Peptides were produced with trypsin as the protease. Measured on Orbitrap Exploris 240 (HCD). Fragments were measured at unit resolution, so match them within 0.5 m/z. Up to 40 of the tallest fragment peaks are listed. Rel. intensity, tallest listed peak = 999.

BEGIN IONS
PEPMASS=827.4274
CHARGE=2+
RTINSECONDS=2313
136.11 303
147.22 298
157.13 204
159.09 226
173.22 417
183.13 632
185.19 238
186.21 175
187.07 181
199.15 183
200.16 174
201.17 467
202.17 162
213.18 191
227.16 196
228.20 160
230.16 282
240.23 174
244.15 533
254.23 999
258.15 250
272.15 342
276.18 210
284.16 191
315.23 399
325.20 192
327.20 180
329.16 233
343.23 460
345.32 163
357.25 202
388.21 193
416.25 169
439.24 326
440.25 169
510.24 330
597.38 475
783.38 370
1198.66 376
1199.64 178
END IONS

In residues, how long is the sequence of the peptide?
Residue count: 15.

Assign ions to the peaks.
y1 +K = 147.22; y2 +E = 276.18; y3 +Y = 439.24; y4 +A = 510.24; y5 +S = 597.38; y6 +W = 783.38; y10 = 1198.66; b2 +VT = 201.17; b3 +A = 272.15; b4 +A = 343.23; y2-H2O = 258.15; b2-H2O = 183.13; b3-H2O = 254.23; b4-H2O = 325.20; a2 = 173.22; a3 = 244.15; a4 = 315.23; immonium Y = 136.11; immonium W = 159.09; y10 13C = 1199.64

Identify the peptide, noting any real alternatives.
1. VTAAITSNIWSAYEK (0.99)